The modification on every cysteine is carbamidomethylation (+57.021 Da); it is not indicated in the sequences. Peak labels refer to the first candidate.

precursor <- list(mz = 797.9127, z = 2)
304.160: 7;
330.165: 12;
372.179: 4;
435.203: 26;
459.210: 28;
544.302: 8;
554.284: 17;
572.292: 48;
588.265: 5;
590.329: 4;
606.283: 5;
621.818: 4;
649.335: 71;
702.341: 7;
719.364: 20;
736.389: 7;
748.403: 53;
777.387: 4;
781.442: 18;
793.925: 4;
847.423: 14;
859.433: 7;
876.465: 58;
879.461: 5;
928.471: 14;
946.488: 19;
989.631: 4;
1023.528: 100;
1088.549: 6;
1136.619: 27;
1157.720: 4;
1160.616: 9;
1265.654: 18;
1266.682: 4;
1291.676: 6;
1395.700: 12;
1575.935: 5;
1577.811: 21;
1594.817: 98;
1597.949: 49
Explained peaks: y2 (304.160), b3 (330.165), internal LEE (372.179), y3 (435.203), b4 (459.210), a5 (544.302), b5-H2O (554.284), b5 (572.292), y4 (649.335), b11-NH3++ (702.341), b6 (719.364), y5 (748.403), b7 (847.423), y6-NH3 (859.433), y6 (876.465), b8-H2O (928.471), b8 (946.488), y7 (1023.528), y8 (1136.619), b9 (1160.616), y9 (1265.654), b10 (1291.676), precursor (1594.817)
Proposed peptides:
1. SLEELFQVK[hydroxyisobutyryl]MER (probable, 90%)
Mods: hydroxyisobutyrylation on K9
Mass error: +2.3 ppm
Intensity explained: 81%
Source protein: Cingulin-like protein 1 (Cgnl1, Q6AW69)
Residues: 678-689
Organism: Mus musculus
Precursor neutral mass: 1593.811 Da
Residues whose order the peaks leave open: S1-E3, E11-R12

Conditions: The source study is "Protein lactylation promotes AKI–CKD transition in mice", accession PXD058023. This one is from Mus musculus. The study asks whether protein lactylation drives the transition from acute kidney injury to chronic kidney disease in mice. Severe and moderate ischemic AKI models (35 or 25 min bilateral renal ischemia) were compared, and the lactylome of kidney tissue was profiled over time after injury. Sample conditions: material: kidney. Proteins were digested with trypsin. Instrument used: timsTOF Pro. Multiply charged fragments may be listed at their singly charged m/z, since the data were charge-deconvoluted.